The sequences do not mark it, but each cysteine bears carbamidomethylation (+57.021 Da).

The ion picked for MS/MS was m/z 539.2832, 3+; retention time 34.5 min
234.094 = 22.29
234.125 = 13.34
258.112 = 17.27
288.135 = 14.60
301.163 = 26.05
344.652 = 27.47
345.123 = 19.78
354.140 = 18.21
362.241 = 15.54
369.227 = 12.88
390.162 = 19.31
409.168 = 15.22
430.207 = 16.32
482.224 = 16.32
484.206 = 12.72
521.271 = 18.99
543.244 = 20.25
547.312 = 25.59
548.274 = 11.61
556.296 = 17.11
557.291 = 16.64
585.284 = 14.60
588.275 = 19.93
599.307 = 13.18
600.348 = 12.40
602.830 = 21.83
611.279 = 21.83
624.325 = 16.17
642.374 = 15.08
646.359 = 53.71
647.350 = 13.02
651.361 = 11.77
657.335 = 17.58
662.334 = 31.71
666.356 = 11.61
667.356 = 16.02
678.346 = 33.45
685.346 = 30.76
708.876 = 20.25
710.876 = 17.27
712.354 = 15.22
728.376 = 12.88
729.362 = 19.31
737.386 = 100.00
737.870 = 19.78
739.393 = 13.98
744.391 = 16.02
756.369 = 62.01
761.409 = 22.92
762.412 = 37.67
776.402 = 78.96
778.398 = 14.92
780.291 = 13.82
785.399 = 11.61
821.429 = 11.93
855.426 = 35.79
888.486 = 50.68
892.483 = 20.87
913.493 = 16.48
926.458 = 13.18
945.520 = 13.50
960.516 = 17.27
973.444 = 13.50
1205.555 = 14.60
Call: APNFSAPAVVDGEITK - 90%
Modifications: none
Cleavages seen: 7 of 15
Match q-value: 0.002
Measured neutral mass: 1614.828 Da
Order not fixed by the main ion series: A1-N3, S5-A6, P7-A8, G12-K16
Identified fragments: 547.312 y5, 662.334 y6, 761.409 y7, 667.356 y13^2, 430.207 b4, 588.275 b6, 756.369 b8, 855.426 b9, 744.391 y7-NH3, 913.493 y9-H2O, 728.376 a8

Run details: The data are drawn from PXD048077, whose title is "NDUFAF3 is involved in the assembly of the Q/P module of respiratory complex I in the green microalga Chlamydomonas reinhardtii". Material from Chlamydomonas reinhardtii was analysed. Sample conditions: material: purified mitochondria; extract: immunoprecipitation eluate. Protease for the digest: trypsin. Measured on Q Exactive.